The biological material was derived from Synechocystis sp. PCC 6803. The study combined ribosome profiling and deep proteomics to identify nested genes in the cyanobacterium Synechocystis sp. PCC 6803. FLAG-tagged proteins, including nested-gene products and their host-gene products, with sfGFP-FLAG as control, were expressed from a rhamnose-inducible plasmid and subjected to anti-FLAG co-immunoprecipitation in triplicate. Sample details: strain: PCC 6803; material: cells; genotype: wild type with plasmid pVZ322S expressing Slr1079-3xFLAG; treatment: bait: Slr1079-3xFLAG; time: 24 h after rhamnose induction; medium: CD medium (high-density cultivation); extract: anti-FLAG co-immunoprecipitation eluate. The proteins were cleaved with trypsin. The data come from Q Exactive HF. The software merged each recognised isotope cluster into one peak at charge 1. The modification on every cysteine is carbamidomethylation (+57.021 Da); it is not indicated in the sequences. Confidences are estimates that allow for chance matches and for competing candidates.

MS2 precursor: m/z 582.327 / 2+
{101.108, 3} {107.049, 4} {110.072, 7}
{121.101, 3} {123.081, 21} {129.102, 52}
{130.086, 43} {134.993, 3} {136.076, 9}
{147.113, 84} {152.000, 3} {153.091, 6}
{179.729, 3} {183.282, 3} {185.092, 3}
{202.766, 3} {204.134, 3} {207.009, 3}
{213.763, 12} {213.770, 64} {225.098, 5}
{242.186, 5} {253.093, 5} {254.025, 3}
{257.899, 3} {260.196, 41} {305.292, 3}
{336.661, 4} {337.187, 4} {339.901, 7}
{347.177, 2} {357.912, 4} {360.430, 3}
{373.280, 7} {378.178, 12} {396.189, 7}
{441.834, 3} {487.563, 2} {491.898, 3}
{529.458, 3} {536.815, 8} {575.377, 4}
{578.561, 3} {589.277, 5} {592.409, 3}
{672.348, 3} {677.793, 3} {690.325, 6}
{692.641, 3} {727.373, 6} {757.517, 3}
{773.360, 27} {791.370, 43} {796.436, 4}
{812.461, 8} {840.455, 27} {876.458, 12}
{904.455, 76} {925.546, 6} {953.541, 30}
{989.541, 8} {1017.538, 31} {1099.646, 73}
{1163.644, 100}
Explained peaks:
m/z 101.108: imm K
m/z 129.102: y1-H2O
m/z 130.086: y1-NH3
m/z 147.113: y1
m/z 242.186: y2-H2O
m/z 260.196: y2
m/z 336.661: b6-H2O^2+
m/z 373.280: y3
m/z 396.189: b7^2+
m/z 575.377: y5
m/z 589.277: b5
m/z 690.325: b6
m/z 727.373: b7-CH4SO
m/z 773.360: b7-H2O
m/z 791.370: b7
m/z 840.455: b8-CH4SO
m/z 876.458: a8
m/z 904.455: b8
m/z 953.541: b9-CH4SO
m/z 989.541: a9
m/z 1017.538: b9
m/z 1163.644: precursor
Possible peptides: {"M(ox)RDAVTTLIK": "very high"}
Calculated monoisotopic mass: 1162.6380 Da
Bond coverage: 5 of 9
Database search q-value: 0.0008
Observed mass: 1162.639 Da
Order not fixed by the main ion series: M1-V5